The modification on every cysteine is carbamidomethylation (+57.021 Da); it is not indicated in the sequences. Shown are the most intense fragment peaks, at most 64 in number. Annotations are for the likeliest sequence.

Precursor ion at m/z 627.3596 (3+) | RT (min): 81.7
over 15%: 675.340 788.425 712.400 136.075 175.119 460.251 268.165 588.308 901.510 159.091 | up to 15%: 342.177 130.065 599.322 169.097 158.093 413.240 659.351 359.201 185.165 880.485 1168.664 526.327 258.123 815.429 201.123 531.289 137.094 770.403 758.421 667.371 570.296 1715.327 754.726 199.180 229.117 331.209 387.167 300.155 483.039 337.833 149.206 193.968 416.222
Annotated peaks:
m/z 675.340: y6+
m/z 788.425: y7+
m/z 712.400: b6+
m/z 175.119: y1+
m/z 460.251: y4+
m/z 268.165: PAV internal
m/z 588.308: y5+
m/z 901.510: y8+
m/z 159.091: W immonium
m/z 342.177: y3-NH3+
m/z 599.322: b5+
m/z 169.097: PA internal
m/z 158.093: y1-NH3+
m/z 413.240: AEVL internal
m/z 359.201: y3+
m/z 880.485: b8+
m/z 1168.664: y11+
m/z 258.123: b2+
m/z 201.123: LS internal
m/z 570.296: y5-H2O+
m/z 229.117: EV internal
m/z 387.167: b3+
m/z 300.155: AEV internal
Assignment: WAEVLLPAVLLSQTPSR
How sure: high, 99%
Mods: none
Chemical formula: C87H142N22O24
Calculated mass: 1879.0567 Da
Precursor error: +0.1 ppm
Share of listed intensity explained: 75%
Source protein: Exocyst complex subunit EXOC6/Sec15 C-terminal domain-containing protein (PHATRDRAFT_42858, B7FPT6)
Position in protein: 440-456
Neutral mass: 1879.057 Da
Order taken from the database: W1-A2, V4-L5, P7-A8, P15-S16

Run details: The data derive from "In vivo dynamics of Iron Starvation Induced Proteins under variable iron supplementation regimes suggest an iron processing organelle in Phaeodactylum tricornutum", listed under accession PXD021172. Sample origin: Phaeodactylum tricornutum. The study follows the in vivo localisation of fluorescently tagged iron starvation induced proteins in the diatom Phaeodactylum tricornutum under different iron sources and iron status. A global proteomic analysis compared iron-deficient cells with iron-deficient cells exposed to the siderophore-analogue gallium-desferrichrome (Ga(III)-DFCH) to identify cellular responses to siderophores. The sample: material: cells. The protease used was trypsin. Mass spectrometer used: Q Exactive Plus.